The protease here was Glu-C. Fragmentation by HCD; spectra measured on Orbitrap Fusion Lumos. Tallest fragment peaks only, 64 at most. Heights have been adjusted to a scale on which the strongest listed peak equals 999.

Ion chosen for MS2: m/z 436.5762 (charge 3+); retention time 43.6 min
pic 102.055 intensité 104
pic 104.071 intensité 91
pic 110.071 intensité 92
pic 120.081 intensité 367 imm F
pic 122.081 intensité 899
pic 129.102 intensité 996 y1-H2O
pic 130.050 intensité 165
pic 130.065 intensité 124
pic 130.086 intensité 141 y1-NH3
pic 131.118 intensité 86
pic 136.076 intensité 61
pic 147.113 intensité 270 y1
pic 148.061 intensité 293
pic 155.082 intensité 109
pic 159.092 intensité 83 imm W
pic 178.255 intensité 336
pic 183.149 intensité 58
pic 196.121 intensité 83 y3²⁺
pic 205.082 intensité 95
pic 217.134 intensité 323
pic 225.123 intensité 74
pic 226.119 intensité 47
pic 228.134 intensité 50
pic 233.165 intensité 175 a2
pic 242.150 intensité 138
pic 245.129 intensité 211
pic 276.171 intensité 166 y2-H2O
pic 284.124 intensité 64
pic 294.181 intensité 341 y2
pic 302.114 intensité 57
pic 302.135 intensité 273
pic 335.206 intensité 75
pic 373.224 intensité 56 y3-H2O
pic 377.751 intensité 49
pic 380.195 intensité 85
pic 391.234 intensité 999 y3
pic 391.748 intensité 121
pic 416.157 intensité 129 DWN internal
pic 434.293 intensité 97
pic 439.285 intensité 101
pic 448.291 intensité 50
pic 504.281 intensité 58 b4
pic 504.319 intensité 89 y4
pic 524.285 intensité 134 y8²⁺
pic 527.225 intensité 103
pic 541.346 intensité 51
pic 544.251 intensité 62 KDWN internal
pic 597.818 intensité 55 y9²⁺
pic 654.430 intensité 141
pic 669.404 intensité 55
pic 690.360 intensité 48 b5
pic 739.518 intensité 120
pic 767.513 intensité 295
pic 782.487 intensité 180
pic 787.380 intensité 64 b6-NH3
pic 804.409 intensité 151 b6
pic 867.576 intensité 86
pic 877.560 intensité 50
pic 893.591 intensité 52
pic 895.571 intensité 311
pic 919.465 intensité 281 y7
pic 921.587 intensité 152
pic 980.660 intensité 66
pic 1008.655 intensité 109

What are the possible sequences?
LFKDWNIPFK
Chance of being right: 0.99

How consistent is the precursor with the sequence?
m/z (calc) = 436.5764; error = -0.5 ppm.

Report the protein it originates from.
MKI67 FHA domain-interacting nucleolar phosphoprotein (NIFK, Q9BYG3), residues 130 to 139.